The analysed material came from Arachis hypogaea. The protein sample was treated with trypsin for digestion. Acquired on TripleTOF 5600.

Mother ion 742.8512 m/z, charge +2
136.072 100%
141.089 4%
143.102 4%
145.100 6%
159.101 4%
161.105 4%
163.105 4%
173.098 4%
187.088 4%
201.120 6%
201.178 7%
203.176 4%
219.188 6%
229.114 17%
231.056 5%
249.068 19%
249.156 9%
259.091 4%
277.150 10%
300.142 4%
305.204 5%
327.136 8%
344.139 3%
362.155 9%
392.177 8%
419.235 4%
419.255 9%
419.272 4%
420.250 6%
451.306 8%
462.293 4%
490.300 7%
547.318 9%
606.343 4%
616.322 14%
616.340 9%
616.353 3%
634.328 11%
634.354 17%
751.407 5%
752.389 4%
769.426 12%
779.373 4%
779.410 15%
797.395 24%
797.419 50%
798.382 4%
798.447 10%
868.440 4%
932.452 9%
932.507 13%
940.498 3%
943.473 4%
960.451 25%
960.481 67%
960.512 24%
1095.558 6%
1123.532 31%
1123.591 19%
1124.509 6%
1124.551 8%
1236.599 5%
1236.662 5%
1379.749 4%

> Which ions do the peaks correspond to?
249.068 → y2 +DD
362.155 → y3 +L
419.255 → b1 +[iTRAQ8plex]-N
490.300 → b2 +A
547.318 → b3 +G
634.354 → b4 +S
797.419 → b5 +Y
960.481 → b6 +Y
1123.532 → b7 +Y
1236.599 → b8 +L
344.139 → y3-18
616.340 → b4-18
779.410 → b5-18
462.293 → a2

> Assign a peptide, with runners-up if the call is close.
#1 [iTRAQ8plex]-NAGSYYYLDD (confidence 0.99)

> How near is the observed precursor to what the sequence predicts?
We calculate m/z 742.8460, so the error is +7.0 ppm.

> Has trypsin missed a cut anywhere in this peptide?
None.

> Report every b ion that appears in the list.
b1, b2, b3, b4, b5, b6, b7 and b8.

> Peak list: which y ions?
y2 and y3.